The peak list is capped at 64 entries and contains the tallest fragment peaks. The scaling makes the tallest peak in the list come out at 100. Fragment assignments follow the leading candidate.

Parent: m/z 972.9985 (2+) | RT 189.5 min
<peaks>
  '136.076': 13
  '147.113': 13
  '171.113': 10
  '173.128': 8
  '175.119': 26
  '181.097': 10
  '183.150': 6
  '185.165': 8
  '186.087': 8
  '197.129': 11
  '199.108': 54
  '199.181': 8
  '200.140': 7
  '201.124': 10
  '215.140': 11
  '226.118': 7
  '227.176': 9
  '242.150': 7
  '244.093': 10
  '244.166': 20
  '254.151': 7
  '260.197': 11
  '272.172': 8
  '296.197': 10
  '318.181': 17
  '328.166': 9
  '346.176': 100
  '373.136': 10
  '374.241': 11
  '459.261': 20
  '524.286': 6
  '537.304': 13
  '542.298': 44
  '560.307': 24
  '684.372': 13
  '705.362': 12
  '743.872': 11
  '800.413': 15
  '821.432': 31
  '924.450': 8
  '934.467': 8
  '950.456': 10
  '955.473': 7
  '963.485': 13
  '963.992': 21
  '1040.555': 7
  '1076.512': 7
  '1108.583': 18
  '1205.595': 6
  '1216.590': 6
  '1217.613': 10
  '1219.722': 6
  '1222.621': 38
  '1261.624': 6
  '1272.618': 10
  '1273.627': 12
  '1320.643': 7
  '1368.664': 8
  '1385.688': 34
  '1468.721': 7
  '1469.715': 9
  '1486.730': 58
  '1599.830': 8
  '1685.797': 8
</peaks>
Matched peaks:
y1: 147.113
y2: 260.197
y3: 374.241
y4: 537.304
y5: 684.372
y6: 821.432
y9: 1108.583
y10: 1222.621
y11: 1385.688
y12: 1486.730
y12 2+: 743.872
y13: 1599.830
y13 2+: 800.413
b2: 199.108
b3: 346.176
b4: 459.261
b5: 560.307
b8: 924.450
b11: 1261.624
b14: 1685.797
y10-NH3: 1205.595
y11-NH3: 1368.664
y12-H2O: 1468.721
y12-NH3: 1469.715
b2-H2O: 181.097
b3-H2O: 328.166
b5-H2O: 542.298
b6-H2O: 705.362
a2: 171.113
a3: 318.181
prec-H2O 2+: 963.992
int. TV-CO: 173.128
int. IT-H2O: 197.129
int. TV: 201.124
int. IT: 215.140
Imm-Y: 136.076
Possible peptides: {"(ac)-VGFITYNSTVHFYNIK": 0.85, "something else": 0.15}
Modified residues: acetylation on the N-terminus | Elemental formula: C93H133N21O25 | Error: +2.2 ppm | Order not fixed by the main ion series: V1-G2, T9-V10

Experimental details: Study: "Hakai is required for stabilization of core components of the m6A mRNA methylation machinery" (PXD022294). Material from Drosophila melanogaster was analysed. The sample: strain: S2R+; material: cells; genotype: control knockdown (lacZ dsRNA). Digestion enzyme: trypsin. MS instrument: Q Exactive Plus | fragmentation: HCD.